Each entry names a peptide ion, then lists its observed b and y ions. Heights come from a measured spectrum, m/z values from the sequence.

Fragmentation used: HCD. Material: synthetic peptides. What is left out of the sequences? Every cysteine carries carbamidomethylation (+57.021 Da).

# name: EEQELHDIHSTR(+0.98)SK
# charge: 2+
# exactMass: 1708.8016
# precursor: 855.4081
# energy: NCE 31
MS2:
147.113[0.09] = y1
234.145[1.00] = y2
259.092[0.14] = b2
387.151[0.15] = b3
391.230[0.15] = y3
492.278[0.28] = y4
516.194[0.52] = b4
579.310[0.37] = y5
609.773[0.12] = b10²⁺
629.278[0.28] = b5
716.369[0.45] = y6
726.365[0.26] = y12²⁺
766.337[0.39] = b6
782.355[0.38] = b13²⁺
829.453[0.09] = y7
881.364[0.57] = b7
944.480[0.53] = y8
994.448[0.53] = b8
1081.538[0.55] = y9
1131.506[0.47] = b9
1194.623[0.14] = y10
1218.539[0.15] = b10

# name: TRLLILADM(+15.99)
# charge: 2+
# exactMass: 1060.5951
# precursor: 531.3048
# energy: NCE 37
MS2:
166.053[1.00] = y1
258.156[0.10] = b2
281.080[0.66] = y2
352.117[0.12] = y3
371.240[0.06] = b3
465.201[0.04] = y4
484.324[0.33] = b4
597.408[0.73] = b5
710.492[0.60] = b6
781.529[0.37] = b7
896.556[0.59] = b8

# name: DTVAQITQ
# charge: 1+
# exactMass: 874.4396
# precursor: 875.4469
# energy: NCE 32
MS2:
147.076[0.25] = y1
217.082[0.32] = b2
248.124[0.56] = y2
316.150[0.88] = b3
387.187[1.00] = b4
515.246[0.49] = b5
628.330[0.19] = b6

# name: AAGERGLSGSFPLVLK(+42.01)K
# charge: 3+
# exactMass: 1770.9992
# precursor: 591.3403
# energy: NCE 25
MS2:
143.081[0.03] = b2
147.113[0.02] = y1
317.218[0.04] = y2
370.257[1.00] = y6²⁺
400.206[0.01] = b9²⁺
430.302[0.09] = y3
443.723[0.07] = b10²⁺
443.792[0.10] = y7²⁺
517.257[0.05] = b11²⁺
529.371[0.17] = y4
565.783[0.07] = b12²⁺
622.325[0.03] = b13²⁺
642.455[0.14] = y5
655.352[0.03] = b7
671.859[0.02] = b14²⁺
739.508[0.86] = y6
742.384[0.02] = b8
799.406[0.04] = b9
815.470[0.19] = y15²⁺
850.988[0.03] = y16²⁺
886.438[0.28] = b10
973.608[0.01] = y8
1030.630[0.01] = y9
1033.506[0.50] = b11
1243.643[0.01] = b13

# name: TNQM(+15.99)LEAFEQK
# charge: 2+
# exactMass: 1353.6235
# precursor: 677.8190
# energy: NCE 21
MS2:
147.113[0.17] = y1
216.098[0.30] = b2
275.171[0.24] = y2
344.156[0.21] = b3
404.214[0.35] = y3
491.192[0.26] = b4
551.282[0.36] = y4
570.274[1.00] = y9²⁺
604.276[0.23] = b5
622.320[0.52] = y5
627.295[0.23] = y10²⁺
733.319[0.21] = b6
751.362[0.48] = y6
804.356[0.14] = b7
864.446[0.35] = y7
951.424[0.12] = b8
1011.482[0.32] = y8
1080.467[0.08] = b9
1139.540[0.21] = y9
1208.525[0.06] = b10

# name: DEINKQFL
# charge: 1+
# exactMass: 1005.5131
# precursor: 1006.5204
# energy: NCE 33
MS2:
132.102[0.07] = y1
245.077[1.00] = b2
279.170[0.02] = y2
358.161[0.40] = b3
407.229[0.06] = y3
472.204[0.20] = b4
535.324[0.25] = y4
600.299[0.15] = b5
649.367[0.10] = y5
728.357[0.63] = b6
762.451[0.03] = y6
875.426[0.17] = b7

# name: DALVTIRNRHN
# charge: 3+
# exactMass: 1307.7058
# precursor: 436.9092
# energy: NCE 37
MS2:
133.061[0.06] = y1
187.071[0.23] = b2
270.120[0.21] = y2
300.155[0.04] = b3
348.686[0.02] = y5²⁺
405.228[0.05] = y6²⁺
426.221[0.03] = y3
455.752[0.50] = y7²⁺
505.286[1.00] = y8²⁺
540.264[0.07] = y4
561.828[0.82] = y9²⁺
588.833[0.03] = b10²⁺
597.347[0.07] = y10²⁺

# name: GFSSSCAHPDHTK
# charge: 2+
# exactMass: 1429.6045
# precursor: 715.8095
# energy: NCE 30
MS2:
147.113[0.08] = y1
205.097[0.25] = b2
248.160[0.21] = y2
292.129[0.12] = b3
385.219[0.25] = y3
483.217[0.06] = y8²⁺
500.246[0.08] = y4
526.733[0.12] = y9²⁺
570.249[0.23] = y10²⁺
592.233[0.10] = b11²⁺
597.299[1.00] = y5
613.765[0.62] = y11²⁺
642.757[0.12] = b12²⁺
687.299[0.08] = y12²⁺
697.261[0.04] = b7
734.358[0.27] = y6
805.395[0.19] = y7
834.320[0.60] = b8
965.426[0.19] = y8
1046.400[0.21] = b10
1052.458[0.23] = y9
1139.490[0.19] = y10
1183.458[0.15] = b11
1226.522[0.23] = y11

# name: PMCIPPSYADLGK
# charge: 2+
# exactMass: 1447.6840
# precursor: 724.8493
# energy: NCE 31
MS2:
147.113[0.03] = y1
204.134[0.03] = y2
229.101[0.11] = b2
317.218[0.03] = y3
389.131[0.54] = b3
502.215[0.13] = b4
599.268[0.02] = b5
666.346[0.02] = y6
753.378[0.02] = y7
850.430[0.07] = y8
947.483[1.00] = y9
1060.567[0.07] = y10
1220.598[0.08] = y11
1351.638[0.02] = y12